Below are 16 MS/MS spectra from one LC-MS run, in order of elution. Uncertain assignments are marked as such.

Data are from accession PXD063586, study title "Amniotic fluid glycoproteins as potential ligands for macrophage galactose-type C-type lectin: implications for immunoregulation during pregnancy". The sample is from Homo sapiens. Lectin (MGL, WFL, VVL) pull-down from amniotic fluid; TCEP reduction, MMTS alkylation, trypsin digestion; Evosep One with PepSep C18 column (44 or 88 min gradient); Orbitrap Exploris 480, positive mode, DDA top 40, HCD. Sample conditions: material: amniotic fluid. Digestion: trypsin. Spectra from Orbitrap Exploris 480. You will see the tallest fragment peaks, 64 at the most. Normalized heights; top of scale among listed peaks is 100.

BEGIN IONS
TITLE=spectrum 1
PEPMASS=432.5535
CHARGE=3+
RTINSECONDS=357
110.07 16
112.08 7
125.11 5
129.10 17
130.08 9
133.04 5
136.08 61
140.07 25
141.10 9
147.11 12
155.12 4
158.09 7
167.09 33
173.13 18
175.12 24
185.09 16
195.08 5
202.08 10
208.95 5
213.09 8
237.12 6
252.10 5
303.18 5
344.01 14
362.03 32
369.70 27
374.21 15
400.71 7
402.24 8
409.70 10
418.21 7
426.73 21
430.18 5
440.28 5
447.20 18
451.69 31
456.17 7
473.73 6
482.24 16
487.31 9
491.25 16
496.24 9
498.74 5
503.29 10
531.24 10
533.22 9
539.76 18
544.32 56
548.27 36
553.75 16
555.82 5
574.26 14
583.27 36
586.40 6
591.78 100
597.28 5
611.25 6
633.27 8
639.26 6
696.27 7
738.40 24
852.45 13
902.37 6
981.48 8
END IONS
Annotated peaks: 175.12 = y1+, 303.18 = y2+, 374.21 = y3+, 544.32 = y5+, 738.40 = y6+, 369.70 = y6++, 852.45 = y7+, 426.73 = y7++, 981.48 = y8+, 491.25 = y8++, 548.27 = y9++, 591.78 = y10++, 418.21 = y7-NH3++, 482.24 = y8-H2O++, 539.76 = y9-NH3++, 583.27 = y10-NH3++, 173.13 = a2+, 202.08 = SN internal, 110.07 = immonium H
Proposed peptide: LSNENH(cam)GIAQR
Posterior probability: 75%

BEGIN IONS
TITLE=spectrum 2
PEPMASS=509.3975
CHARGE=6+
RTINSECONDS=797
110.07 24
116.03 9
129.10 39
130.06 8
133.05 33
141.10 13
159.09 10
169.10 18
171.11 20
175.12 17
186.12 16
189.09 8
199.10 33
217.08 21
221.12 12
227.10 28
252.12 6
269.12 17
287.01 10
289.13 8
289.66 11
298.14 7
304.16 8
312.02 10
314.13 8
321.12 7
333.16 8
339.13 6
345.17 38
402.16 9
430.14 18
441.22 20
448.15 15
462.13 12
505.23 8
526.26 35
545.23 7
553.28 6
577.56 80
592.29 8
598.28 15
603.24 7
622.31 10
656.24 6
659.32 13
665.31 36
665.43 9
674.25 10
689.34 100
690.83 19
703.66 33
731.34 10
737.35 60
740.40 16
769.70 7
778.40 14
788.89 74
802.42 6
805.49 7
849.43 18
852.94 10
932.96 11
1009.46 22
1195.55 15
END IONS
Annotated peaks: 175.12 = y1+, 304.16 = y2+, 441.22 = y3+, 221.12 = y3++, 665.31 = y5+, 333.16 = y5++, 778.40 = y6+, 849.43 = y7+, 1009.46 = y8+, 505.23 = y8++, 1195.55 = y9+, 598.28 = y9++, 690.83 = y10++, 788.89 = y12++, 526.26 = y12+++, 852.94 = y13++, 932.96 = y14++, 622.31 = y14+++, 703.66 = y16+++, 737.35 = y17+++, 769.70 = y18+++, 448.15 = b4+, 674.25 = b6+, 430.14 = b4-H2O+, 656.24 = b6-H2O+, 189.09 = TD-CO internal, 217.08 = TD internal, 227.10 = PE internal, 289.13 = C(cam)K internal, 298.14 = PEA internal, 314.13 = PTD internal, 110.07 = immonium H, 159.09 = immonium W
Proposed peptide: EGTC(cam)PEAPTDEC(cam)KPVK(cam)WC(cam)ALSHHER
Posterior probability: 90%

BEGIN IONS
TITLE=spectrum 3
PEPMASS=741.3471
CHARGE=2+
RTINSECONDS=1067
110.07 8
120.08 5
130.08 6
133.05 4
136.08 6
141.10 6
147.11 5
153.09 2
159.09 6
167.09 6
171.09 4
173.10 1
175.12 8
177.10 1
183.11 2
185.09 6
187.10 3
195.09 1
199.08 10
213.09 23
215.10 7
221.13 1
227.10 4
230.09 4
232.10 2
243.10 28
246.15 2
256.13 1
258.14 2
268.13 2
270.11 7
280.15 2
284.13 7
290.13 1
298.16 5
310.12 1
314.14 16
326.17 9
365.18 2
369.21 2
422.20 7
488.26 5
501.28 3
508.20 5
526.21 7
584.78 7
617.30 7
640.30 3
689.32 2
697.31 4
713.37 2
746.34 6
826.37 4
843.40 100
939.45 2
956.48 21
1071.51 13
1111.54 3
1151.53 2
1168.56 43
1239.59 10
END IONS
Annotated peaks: 175.12 = y1+, 488.26 = y4+, 617.30 = y5+, 746.34 = y6+, 843.40 = y7+, 422.20 = y7++, 956.48 = y8+, 1071.51 = y9+, 1168.56 = y10+, 584.78 = y10++, 1239.59 = y11+, 243.10 = b2+, 314.14 = b3+, 526.21 = b5+, 826.37 = y7-NH3+, 939.45 = y8-NH3+, 1151.53 = y10-NH3+, 508.20 = b5-H2O+, 215.10 = a2+, 213.09 = PD internal, 284.13 = DAP internal, 326.17 = PDL internal
Proposed peptide: (+26)-TDAPDLPEENQAR
Posterior probability: 85%

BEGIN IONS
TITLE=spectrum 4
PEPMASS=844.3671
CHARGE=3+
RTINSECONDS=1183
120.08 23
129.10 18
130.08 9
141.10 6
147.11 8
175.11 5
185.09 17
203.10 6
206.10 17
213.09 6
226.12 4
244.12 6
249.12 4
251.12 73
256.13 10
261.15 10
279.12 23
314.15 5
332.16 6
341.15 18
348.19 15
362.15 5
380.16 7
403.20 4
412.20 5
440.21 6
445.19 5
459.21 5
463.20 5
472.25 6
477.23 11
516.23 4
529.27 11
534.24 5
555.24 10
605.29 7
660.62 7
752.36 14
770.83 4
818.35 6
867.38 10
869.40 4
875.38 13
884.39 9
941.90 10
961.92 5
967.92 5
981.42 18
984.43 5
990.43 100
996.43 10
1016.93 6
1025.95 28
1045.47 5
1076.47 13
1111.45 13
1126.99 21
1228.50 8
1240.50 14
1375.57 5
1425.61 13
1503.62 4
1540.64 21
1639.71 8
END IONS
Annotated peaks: 147.11 = y1+, 261.15 = y2+, 348.19 = y3+, 477.23 = y4+, 605.29 = y5+, 752.36 = y6+, 867.38 = y7+, 996.43 = y8+, 1111.45 = y9+, 1240.50 = y10+, 1425.61 = y11+, 1540.64 = y12+, 770.83 = y12++, 1639.71 = y13+, 884.39 = y14++, 941.90 = y15++, 990.43 = y16++, 1025.95 = y17++, 1076.47 = y18++, 1126.99 = y19++, 279.12 = b2+, 380.16 = b3+, 129.10 = y1-H2O+, 981.42 = y16-H2O++, 1016.93 = y17-H2O++, 362.15 = b3-H2O+, 463.20 = b4-H2O+, 534.24 = b5-H2O+, 251.12 = a2+, 185.09 = TT-H2O internal, 203.10 = TT internal, 249.12 = FT internal, 341.15 = PDQ internal, 440.21 = PDQV internal, 555.24 = PDQVD internal, 120.08 = immonium F
Proposed peptide: MFTTAPDQVDK(cam)EDEDFQESNK
Posterior probability: 85%

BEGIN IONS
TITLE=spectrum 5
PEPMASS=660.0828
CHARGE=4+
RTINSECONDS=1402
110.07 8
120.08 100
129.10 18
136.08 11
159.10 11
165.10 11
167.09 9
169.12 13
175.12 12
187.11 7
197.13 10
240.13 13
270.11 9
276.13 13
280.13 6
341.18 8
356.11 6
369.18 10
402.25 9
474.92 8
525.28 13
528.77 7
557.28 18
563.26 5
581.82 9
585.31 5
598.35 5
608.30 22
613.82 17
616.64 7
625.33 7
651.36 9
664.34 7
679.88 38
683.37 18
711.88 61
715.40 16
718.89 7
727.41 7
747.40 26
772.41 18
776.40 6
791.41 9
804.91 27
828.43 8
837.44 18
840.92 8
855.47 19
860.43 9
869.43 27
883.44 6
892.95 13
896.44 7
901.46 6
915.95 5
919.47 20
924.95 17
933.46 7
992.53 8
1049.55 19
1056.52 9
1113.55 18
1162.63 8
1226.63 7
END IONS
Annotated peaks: no ion series assigned
Proposed peptide: none found

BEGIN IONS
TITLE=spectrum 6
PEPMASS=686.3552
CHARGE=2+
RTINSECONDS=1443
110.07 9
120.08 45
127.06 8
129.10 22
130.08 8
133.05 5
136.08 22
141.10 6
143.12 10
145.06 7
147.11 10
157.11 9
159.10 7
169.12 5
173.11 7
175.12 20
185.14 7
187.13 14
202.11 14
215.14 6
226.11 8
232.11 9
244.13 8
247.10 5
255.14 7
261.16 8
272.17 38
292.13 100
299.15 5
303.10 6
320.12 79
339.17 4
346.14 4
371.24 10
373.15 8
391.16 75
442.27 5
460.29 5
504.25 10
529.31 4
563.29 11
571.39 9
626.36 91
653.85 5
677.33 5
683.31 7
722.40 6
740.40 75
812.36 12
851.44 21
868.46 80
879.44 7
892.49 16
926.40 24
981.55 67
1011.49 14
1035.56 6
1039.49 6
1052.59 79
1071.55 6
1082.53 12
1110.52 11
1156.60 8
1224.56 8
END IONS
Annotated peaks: 175.12 = y1+, 272.17 = y2+, 371.24 = y3+, 529.31 = y5+, 626.36 = y6+, 740.40 = y7+, 868.46 = y8+, 981.55 = y9+, 1052.59 = y10+, 320.12 = b2+, 391.16 = b3+, 504.25 = b4+, 255.14 = y2-NH3+, 851.44 = y8-NH3+, 1035.56 = y10-NH3+, 373.15 = b3-H2O+, 1082.53 = b10-H2O+, 145.06 = a1+, 292.13 = a2+, 120.08 = immonium F
Proposed peptide: (cam)-DFALQNPSAVPR
Posterior probability: 55%
Alternative assignments: D(cam)FALQNPSAVPR [20%]

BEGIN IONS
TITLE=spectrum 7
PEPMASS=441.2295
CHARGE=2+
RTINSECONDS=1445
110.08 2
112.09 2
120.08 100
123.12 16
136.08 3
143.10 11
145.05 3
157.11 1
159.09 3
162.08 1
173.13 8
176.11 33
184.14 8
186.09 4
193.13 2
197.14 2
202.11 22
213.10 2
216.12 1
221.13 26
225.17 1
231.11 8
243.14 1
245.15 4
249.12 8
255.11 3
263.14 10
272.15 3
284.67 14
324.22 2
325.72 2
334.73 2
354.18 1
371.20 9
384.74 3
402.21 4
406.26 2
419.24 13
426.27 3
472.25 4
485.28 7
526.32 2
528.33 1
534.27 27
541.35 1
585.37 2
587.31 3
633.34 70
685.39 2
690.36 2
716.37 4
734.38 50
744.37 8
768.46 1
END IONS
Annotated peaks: 263.14 = y2+, 419.24 = y3+, 534.27 = y4+, 633.34 = y5+, 734.38 = y6+, 249.12 = b2+, 716.37 = b6+, 402.21 = y3-NH3+, 231.11 = b2-H2O+, 221.13 = a2+, 371.20 = VDR internal, 472.25 = TVDR internal, 120.08 = immonium F
Proposed peptide: FTVDRPF
Posterior probability: 99%

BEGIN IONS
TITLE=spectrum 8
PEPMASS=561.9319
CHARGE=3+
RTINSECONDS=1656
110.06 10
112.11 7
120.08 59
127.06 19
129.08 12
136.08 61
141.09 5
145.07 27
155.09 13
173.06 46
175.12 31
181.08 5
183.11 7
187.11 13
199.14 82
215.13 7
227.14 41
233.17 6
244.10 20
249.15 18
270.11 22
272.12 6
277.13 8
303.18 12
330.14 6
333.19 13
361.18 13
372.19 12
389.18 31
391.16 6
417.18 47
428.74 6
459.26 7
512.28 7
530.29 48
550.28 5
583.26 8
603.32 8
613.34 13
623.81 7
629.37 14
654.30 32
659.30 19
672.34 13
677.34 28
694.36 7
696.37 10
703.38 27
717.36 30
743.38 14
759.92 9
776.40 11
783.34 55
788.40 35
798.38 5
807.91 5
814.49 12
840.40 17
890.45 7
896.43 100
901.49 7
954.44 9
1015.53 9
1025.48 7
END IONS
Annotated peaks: 175.12 = y1+, 303.18 = y2+, 677.34 = y5+, 840.40 = y6+, 954.44 = y7+, 1025.48 = y8+, 270.11 = b3+, 417.18 = b4+, 659.30 = b6+, 613.34 = y5-CH4SO+, 776.40 = y6-CH4SO+, 890.45 = y7-CH4SO+, 389.18 = a4+, 120.08 = immonium F, 136.08 = immonium Y
Proposed peptide: (+26)-AGDFLEANYM(ox)NLQR
Posterior probability: 85%

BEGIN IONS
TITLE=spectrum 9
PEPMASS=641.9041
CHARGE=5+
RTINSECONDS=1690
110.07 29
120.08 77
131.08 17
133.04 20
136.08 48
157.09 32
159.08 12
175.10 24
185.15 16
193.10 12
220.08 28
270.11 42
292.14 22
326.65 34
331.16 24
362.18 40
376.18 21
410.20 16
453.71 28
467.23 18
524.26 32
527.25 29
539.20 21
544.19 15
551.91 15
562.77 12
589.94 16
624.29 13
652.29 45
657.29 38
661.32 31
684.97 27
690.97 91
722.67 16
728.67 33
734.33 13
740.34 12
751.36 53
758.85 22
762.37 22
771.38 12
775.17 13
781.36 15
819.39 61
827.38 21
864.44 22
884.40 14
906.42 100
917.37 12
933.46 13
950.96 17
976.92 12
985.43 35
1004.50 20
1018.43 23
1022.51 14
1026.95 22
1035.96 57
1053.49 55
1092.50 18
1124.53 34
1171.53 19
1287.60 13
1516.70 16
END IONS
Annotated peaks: 524.26 = y3+, 661.32 = y4+, 331.16 = y4++, 762.37 = y5+, 819.39 = y6+, 410.20 = y6++, 906.42 = y7+, 453.71 = y7++, 1053.49 = y8+, 527.25 = y8++, 1124.53 = y9+, 562.77 = y9++, 1287.60 = y10+, 1516.70 = y13+, 758.85 = y13++, 827.38 = y14++, 884.40 = y15++, 589.94 = y15+++, 985.43 = y17++, 657.29 = y17+++, 1035.96 = y18++, 690.97 = y18+++, 1092.50 = y19++, 728.67 = y19+++, 1171.53 = y21++, 781.36 = y21+++, 539.20 = b4+, 270.11 = b4++, 652.29 = b5+, 326.65 = b5++, 751.36 = b6+, 376.18 = b6++, 864.44 = b7+, 1022.51 = b9+, 976.92 = y17-NH3++, 1026.95 = y18-H2O++, 933.46 = b8-H2O+, 467.23 = b8-H2O++, 1004.50 = b9-H2O+, 950.96 = b18-H2O++, 133.04 = a1+, 220.08 = a2+, 624.29 = a5+, 131.08 = SA-CO internal, 159.08 = SA internal, 292.14 = PH(cam) internal, 110.07 = immonium H, 120.08 = immonium F, 136.08 = immonium Y
Proposed peptide: C(cam)SPH(cam)LVLSALTSDNHGATYAFSGTHYWR
Posterior probability: 65%
Alternative assignments: (cam)-C(cam)SPHLVLSALTSDNHGATYAFSGTHYWR [10%]

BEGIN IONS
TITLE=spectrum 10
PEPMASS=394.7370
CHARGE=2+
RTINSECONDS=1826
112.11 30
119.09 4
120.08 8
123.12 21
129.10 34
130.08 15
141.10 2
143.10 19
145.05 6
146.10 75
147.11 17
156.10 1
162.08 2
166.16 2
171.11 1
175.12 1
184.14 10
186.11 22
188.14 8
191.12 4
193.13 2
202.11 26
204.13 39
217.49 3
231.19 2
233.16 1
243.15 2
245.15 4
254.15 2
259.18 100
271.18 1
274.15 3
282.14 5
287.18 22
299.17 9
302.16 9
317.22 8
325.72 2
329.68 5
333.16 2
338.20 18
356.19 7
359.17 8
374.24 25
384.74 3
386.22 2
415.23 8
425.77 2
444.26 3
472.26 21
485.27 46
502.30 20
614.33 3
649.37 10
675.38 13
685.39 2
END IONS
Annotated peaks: 147.11 = y1+, 204.13 = y2+, 317.22 = y3+, 374.24 = y4+, 502.30 = y5+, 649.37 = y6+, 287.18 = b2+, 415.23 = b3+, 472.26 = b4+, 129.10 = y1-H2O+, 130.08 = y1-NH3+, 485.27 = y5-NH3+, 112.11 = a1+, 259.18 = a2+, 444.26 = a4+, 386.22 = prec-NH3++, 171.11 = GL internal, 299.17 = QGL internal, 333.16 = FQG internal, 356.19 = QGLG internal, 120.08 = immonium F
Proposed peptide: (+26)-LFQGLGK
Posterior probability: 85%

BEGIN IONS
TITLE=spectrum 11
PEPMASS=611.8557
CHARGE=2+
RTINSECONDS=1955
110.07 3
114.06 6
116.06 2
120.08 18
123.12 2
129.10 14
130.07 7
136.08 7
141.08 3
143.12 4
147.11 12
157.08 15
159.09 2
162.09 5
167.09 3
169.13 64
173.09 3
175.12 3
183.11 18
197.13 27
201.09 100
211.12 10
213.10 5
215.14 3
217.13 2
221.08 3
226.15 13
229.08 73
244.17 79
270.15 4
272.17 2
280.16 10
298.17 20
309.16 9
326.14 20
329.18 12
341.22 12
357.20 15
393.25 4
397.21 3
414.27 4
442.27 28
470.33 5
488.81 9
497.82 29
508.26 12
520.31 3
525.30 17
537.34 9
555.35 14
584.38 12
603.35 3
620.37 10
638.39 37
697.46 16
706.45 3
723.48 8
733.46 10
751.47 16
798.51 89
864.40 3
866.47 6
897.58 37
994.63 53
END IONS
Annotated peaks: 147.11 = y1+, 244.17 = y2+, 470.33 = y4+, 584.38 = y5+, 697.46 = y6+, 798.51 = y7+, 897.58 = y8+, 994.63 = y9+, 497.82 = y9++, 114.06 = b1+, 229.08 = b2+, 326.14 = b3+, 201.09 = a2+, 169.13 = PV-CO internal, 197.13 = PV internal, 215.14 = TL internal, 329.18 = TLN internal, 341.22 = LNL internal, 442.27 = TLNL internal, 525.30 = PVTLN internal, 638.39 = PVTLNL internal
Proposed peptide: (+26)-SDPVTLNLLPK
Posterior probability: 85%

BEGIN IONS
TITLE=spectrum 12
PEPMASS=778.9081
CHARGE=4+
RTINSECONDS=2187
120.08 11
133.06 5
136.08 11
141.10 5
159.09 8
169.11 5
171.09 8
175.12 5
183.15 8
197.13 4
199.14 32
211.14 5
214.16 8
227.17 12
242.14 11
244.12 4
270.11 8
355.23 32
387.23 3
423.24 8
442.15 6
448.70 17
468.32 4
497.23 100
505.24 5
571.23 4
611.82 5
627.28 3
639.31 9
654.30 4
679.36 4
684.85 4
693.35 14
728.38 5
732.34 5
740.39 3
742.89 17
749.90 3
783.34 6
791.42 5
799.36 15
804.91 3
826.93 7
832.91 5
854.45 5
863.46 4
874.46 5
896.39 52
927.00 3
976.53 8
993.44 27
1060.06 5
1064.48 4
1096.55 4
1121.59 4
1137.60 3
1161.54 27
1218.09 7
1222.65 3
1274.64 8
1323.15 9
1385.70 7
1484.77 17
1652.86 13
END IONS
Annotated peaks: 175.12 = y1+, 423.24 = y3+, 639.31 = y5+, 896.39 = y7+, 448.70 = y7++, 993.44 = y8+, 497.23 = y8++, 1064.48 = y9+, 1161.54 = y10+, 1218.09 = y20++, 1323.15 = y22++, 227.17 = b2+, 355.23 = b3+, 468.32 = b4+, 927.00 = b15++, 197.13 = VP internal, 211.14 = LP internal, 120.08 = immonium F, 136.08 = immonium Y
Proposed peptide: LLQLPLGFLYVHH(cam)TYVPAPPC(cam)TDFTR
Posterior probability: 35%
Alternative assignments: LLQLPLGFLYVH(cam)HTYVPAPPC(cam)TDFTR [35%]

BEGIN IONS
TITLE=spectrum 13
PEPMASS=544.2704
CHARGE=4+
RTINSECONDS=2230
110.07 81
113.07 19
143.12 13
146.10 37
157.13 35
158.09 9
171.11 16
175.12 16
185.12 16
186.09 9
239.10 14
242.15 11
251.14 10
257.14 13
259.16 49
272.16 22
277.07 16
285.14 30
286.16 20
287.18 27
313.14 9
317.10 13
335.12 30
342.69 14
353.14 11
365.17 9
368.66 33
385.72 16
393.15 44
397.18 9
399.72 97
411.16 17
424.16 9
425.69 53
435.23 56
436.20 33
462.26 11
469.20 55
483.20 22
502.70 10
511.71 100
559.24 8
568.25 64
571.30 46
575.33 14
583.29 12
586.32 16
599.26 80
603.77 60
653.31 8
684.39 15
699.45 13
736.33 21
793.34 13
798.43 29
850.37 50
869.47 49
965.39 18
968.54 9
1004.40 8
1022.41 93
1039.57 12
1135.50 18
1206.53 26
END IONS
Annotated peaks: 175.12 = y1+, 436.20 = y3+, 599.26 = y4+, 736.33 = y5+, 368.66 = y5++, 793.34 = y6+, 397.18 = y6++, 850.37 = y7+, 425.69 = y7++, 965.39 = y8+, 483.20 = y8++, 1022.41 = y9+, 511.71 = y9++, 1135.50 = y10+, 568.25 = y10++, 1206.53 = y11+, 603.77 = y11++, 653.31 = y12++, 287.18 = b2+, 571.30 = b4+, 286.16 = b4++, 684.39 = b5+, 342.69 = b5++, 798.43 = b6+, 399.72 = b6++, 869.47 = b7+, 435.23 = b7++, 968.54 = b8+, 1039.57 = b9+, 158.09 = y1-NH3+, 1004.40 = y9-H2O+, 502.70 = y9-H2O++, 559.24 = y10-H2O++, 143.12 = AV-CO internal, 171.11 = AV internal, 186.09 = NA internal, 242.15 = AVA internal, 110.07 = immonium H
Proposed peptide: (+26)-IFFHLNAVALGDGGHYTC(cam)R
Posterior probability: 75%

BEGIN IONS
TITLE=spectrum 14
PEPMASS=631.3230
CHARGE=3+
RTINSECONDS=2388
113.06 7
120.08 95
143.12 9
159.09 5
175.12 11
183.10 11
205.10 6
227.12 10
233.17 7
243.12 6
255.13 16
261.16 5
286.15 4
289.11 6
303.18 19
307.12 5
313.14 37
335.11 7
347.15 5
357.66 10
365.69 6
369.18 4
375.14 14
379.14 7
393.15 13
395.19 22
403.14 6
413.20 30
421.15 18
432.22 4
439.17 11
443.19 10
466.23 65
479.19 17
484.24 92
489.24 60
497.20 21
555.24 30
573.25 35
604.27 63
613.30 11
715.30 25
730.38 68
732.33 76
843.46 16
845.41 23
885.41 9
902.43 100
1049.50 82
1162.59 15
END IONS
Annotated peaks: 175.12 = y1+, 303.18 = y2+, 432.22 = y3+, 489.24 = y4+, 604.27 = y5+, 732.33 = y6+, 845.41 = y7+, 902.43 = y8+, 1049.50 = y9+, 1162.59 = y10+, 255.13 = b2+, 413.20 = b4+, 484.24 = b5+, 730.38 = b7+, 843.46 = b8+, 286.15 = y2-NH3+, 715.30 = y6-NH3+, 357.66 = y6-H2O++, 885.41 = y8-NH3+, 395.19 = b4-H2O+, 466.23 = b5-H2O+, 613.30 = b6-H2O+, 205.10 = FG internal, 233.17 = IF-CO internal, 261.16 = IF internal, 120.08 = immonium F
Proposed peptide: (+26)-VEGTAFVIFGIQDGEQR
Posterior probability: 85%

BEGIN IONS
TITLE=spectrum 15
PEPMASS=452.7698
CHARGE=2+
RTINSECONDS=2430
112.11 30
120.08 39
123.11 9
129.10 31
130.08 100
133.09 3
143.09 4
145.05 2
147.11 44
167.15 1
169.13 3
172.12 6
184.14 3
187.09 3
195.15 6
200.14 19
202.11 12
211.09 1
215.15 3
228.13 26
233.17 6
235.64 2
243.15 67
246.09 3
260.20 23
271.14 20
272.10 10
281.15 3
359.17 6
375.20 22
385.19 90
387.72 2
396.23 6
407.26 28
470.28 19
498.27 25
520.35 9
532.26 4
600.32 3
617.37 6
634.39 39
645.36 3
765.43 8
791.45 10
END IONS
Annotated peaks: 147.11 = y1+, 260.20 = y2+, 407.26 = y3+, 520.35 = y4+, 634.39 = y5+, 765.43 = y6+, 385.19 = b3+, 498.27 = b4+, 129.10 = y1-H2O+, 617.37 = y5-NH3+, 112.11 = a1+, 243.15 = a2+, 470.28 = a4+, 200.14 = NI-CO internal, 228.13 = NI internal, 246.09 = MN internal, 375.20 = NIF internal, 120.08 = immonium F
Proposed peptide: (+26)-LMNIFLK
Posterior probability: 85%

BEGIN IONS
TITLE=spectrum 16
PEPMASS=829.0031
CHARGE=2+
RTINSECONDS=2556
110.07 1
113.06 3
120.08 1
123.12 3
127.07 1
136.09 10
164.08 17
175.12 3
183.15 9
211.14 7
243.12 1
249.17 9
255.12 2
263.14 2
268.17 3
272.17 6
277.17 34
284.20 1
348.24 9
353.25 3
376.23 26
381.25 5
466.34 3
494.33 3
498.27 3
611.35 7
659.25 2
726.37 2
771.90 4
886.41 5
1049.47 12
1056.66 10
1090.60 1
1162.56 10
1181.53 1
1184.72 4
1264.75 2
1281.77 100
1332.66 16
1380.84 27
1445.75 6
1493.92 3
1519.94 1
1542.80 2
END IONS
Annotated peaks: 175.12 = y1+, 1056.66 = y9+, 1184.72 = y11+, 1281.77 = y12+, 1380.84 = y13+, 1493.92 = y14+, 164.08 = b1+, 277.17 = b2+, 376.23 = b3+, 1264.75 = y12-NH3+, 136.09 = a1+, 249.17 = a2+, 348.24 = a3+, 284.20 = ALV internal, 110.07 = immonium H, 120.08 = immonium F
Proposed peptide: (+26)-HLVPGAPFLLQALVR
Posterior probability: 40%